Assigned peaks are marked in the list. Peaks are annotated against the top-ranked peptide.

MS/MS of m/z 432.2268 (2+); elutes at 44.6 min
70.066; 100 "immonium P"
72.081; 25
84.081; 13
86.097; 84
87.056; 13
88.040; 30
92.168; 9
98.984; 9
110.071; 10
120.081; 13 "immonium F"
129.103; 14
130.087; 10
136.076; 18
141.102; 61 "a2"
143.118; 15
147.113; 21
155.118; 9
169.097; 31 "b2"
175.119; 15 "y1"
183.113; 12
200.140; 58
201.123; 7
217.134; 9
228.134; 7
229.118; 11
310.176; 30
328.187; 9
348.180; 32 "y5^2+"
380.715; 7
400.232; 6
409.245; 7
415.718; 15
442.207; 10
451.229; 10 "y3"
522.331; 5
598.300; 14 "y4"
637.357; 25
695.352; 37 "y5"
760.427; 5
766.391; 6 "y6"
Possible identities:
#1 PAPFFER (98%)
Elemental formula: C42H58N10O10 | Monoisotopic mass: 862.4337 Da | Error: +6.1 ppm | Share of listed intensity explained: 39% | Bonds covered: 5 of 6 | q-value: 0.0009 | Taxon: Mus musculus | Order not shown by the fragments: F5-E6

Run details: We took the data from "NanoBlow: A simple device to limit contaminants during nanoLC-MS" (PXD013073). Species of origin: Mus musculus. Sample details: material: brain tryptic digest; dose: 100 ng peptide injected. Proteolytic enzyme: trypsin. Tandem mass spectra were obtained on Q Exactive by means of HCD fragmentation.